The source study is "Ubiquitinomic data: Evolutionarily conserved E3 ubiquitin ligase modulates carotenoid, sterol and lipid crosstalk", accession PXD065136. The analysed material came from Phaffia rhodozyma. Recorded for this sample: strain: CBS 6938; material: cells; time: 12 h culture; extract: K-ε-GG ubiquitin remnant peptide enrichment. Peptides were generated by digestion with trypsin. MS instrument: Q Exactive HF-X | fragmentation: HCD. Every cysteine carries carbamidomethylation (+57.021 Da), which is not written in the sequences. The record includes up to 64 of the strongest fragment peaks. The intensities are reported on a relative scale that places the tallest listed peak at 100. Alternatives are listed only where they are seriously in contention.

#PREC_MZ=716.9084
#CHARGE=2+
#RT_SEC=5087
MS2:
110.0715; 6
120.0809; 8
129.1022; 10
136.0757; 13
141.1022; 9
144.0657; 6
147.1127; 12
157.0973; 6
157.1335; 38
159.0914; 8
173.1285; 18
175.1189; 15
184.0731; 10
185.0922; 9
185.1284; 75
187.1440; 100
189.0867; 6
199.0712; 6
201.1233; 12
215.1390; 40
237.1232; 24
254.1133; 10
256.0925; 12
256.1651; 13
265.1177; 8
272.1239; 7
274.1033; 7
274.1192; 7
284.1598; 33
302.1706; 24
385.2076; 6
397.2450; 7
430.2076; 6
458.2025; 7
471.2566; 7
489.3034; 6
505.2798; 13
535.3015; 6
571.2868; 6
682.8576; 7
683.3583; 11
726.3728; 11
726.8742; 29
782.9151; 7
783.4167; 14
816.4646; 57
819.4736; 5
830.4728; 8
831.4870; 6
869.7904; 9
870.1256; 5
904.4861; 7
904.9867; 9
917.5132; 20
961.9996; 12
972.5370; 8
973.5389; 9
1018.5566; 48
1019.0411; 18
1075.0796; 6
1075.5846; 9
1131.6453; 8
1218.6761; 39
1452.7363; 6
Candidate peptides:
1) TISITTPTIGGLMK: very strong, 99%
Formula: C63H113N15O20S
Theoretical neutral mass: 1431.8007 Da
Precursor mass error: +1.1 ppm
Cleavages seen: 7 of 13
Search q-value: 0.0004
Protein: DNA polymerase (A0A0F7SEI7)
Location: 980-993
Observed mass: 1431.802 Da
Ions assigned:
y1: 147.1127
y5: 505.2798
y8: 816.4646
y9: 917.5132
y10: 1018.5566
y11: 1131.6453
y12: 1218.6761
b2: 215.1390
b3: 302.1706
y1-H2O: 129.1022
b3-H2O: 284.1598
b4-H2O: 397.2450
a2: 187.1440
internal IS-CO: 173.1285
internal IS: 201.1233